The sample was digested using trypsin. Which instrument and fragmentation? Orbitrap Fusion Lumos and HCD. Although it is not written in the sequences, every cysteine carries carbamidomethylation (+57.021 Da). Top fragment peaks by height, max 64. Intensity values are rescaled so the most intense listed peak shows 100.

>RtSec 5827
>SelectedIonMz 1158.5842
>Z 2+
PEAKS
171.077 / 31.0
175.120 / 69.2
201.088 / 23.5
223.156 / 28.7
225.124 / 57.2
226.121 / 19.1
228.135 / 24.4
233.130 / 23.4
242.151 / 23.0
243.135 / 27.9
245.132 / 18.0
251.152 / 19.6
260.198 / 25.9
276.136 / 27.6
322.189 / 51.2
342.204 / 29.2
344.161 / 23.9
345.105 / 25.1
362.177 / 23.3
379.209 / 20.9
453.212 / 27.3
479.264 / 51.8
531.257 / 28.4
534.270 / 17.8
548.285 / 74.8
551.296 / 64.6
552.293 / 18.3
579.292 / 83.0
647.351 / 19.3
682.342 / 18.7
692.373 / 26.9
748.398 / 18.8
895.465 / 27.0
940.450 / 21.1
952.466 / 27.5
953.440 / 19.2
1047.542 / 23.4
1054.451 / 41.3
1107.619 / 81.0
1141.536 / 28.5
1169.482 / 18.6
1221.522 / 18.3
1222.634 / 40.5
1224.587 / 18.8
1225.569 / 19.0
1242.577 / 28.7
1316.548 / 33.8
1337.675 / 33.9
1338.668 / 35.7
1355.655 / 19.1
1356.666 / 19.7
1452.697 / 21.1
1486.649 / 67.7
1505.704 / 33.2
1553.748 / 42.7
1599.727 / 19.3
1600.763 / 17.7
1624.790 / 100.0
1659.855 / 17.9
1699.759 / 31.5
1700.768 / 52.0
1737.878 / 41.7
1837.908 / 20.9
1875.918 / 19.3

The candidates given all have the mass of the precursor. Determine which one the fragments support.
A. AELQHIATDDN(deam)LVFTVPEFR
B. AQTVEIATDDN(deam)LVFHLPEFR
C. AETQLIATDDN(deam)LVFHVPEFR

Candidate A, AELQHIATDDN(deam)LVFTVPEFR.

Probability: 0.99
Fragment ions: y1 at 175.12; b2 at 201.09; y2 at 322.19; int LQH at 379.21; y4-NH3 at 531.26; y4 at 548.29; a5 at 551.30; b5 at 579.29; y5 at 647.35; b6 at 692.37; y6 at 748.40; y7 at 895.47; y9 at 1107.62; y10 at 1222.63; y11 at 1337.68; y11 isotope at 1338.67; y12 at 1452.70; y13 at 1553.75; y14 at 1624.79; y15 at 1737.88